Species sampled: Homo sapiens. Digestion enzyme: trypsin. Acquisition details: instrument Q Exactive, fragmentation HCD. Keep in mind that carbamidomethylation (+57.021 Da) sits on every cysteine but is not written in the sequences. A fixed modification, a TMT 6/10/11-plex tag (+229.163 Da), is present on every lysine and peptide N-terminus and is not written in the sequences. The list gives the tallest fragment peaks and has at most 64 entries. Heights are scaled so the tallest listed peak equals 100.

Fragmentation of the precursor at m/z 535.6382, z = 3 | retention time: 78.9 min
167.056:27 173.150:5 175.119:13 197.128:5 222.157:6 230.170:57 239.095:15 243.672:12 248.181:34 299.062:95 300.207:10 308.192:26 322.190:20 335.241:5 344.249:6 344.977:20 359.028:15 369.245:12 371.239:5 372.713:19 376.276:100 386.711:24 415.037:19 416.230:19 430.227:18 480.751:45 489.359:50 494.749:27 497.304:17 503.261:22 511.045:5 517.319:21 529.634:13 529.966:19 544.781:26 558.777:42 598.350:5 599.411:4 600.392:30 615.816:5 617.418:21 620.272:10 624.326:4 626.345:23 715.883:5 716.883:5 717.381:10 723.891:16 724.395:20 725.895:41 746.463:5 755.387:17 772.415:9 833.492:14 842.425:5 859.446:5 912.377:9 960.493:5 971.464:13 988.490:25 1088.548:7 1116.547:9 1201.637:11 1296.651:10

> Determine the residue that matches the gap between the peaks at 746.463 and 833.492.
Difference 87.029, in line with serine (S) (residue mass 87.032).

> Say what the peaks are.
376.28: y1
489.36: y2
617.42: y3
746.46: y4
833.49: y5
322.19: b3++
772.42: b4
386.71: b4++
859.45: b5
430.23: b5++
988.49: b6
494.75: b6++
1116.55: b7
558.78: b7++
599.41: y3-H2O
600.39: y3-NH3
497.30: b2-NH3
626.35: b3-NH3
755.39: b4-NH3
842.43: b5-NH3
971.46: b6-NH3
960.49: a6
1088.55: a7
529.63: precursor-H2O+++
529.97: precursor-NH3+++
230.17: cleaved tag

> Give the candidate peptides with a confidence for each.
RQEESEQIK
Confidence: 99%

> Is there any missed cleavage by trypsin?
1: after R1.

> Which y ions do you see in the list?
y1, y2, y3, y4 and y5.

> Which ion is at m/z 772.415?
The signal at m/z 772.415 is annotated b4: the first 4 residues (RQEE), charge 1+.

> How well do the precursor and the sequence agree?
The deviation from the calculated m/z of 535.6385 is -0.5 ppm.